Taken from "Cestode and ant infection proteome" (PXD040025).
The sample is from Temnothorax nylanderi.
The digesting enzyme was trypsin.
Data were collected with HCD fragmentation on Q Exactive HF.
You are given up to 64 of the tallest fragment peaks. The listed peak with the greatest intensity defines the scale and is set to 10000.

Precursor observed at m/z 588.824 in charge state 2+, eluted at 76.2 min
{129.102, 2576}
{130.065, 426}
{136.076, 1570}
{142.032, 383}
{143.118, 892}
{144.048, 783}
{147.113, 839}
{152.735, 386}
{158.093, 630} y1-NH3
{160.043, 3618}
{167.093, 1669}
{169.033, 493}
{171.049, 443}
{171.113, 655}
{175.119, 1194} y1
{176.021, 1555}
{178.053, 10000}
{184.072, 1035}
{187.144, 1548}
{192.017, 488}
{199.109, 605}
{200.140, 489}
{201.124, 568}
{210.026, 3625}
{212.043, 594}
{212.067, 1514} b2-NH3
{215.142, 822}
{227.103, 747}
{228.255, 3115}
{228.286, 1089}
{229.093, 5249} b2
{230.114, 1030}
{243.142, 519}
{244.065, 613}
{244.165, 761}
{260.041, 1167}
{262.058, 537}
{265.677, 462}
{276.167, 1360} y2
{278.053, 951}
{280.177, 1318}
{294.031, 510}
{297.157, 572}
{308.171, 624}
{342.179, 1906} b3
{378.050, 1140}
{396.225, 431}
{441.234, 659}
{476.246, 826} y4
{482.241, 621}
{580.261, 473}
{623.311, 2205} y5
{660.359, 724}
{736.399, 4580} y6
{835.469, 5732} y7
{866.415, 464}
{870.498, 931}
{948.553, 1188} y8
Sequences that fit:
1. NNIVIFAETR (prob. 99%)
Modified residues: none
Molecular formula: C52H85N15O16
Theoretical neutral mass: 1175.6299 Da
Neutral mass: 1175.633 Da